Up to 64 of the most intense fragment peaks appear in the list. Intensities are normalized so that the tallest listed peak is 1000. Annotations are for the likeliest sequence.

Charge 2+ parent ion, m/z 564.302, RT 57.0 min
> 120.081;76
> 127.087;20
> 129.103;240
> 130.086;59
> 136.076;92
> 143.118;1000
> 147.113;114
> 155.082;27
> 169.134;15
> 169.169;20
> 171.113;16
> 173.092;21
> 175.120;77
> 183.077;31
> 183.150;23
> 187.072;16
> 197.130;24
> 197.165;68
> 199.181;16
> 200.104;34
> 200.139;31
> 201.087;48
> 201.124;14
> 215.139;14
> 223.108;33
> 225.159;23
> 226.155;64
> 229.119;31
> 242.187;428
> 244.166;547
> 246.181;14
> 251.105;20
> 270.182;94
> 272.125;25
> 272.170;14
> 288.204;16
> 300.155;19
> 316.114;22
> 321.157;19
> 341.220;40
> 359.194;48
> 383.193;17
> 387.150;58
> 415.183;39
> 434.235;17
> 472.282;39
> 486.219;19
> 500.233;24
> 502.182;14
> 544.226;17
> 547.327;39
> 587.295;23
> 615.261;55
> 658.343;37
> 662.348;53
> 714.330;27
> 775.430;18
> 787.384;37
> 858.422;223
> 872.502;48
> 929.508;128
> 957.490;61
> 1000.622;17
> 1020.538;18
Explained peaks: 147.113 (y1), 244.166 (y2), 359.194 (y3), 472.282 (y4), 658.343 (y6), 787.384 (y7), 858.422 (y8), 957.490 (y9), 171.113 (b1), 270.182 (b2), 341.220 (b3), 129.103 (y1-H2O), 130.086 (y1-NH3), 226.155 (y2-H2O), 143.118 (a1), 242.187 (a2), 173.092 (internal AE-CO), 183.077 (internal AE-H2O), 187.072 (internal AD), 201.087 (internal AE), 201.124 (internal DI-CO), 229.119 (internal DI), 272.125 (internal AEA), 300.155 (internal VAE), 316.114 (internal EAD), 387.150 (internal AEAD), 415.183 (internal ADID)
Matches:
1. [+57.0215]-IVAEADIDPK, good
Modified residues: carbamidomethylation on the N-terminus
Formula: C49H82N12O18
Explained intensity: 74%
Bonds covered: 8 of 9
Neutral mass: 1126.589 Da
Order not fixed by the main ion series: A5-D6

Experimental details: Species of origin: Bombyx mori. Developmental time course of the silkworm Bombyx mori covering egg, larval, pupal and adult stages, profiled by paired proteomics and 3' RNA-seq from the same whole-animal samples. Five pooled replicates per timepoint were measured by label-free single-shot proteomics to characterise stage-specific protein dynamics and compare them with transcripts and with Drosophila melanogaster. Sample conditions: material: whole animal; time: pupa, day 3 post-pupation; stage: pupa. Protein cleavage by trypsin. Instrument used: Orbitrap Exploris 480. Fragmentation used: HCD.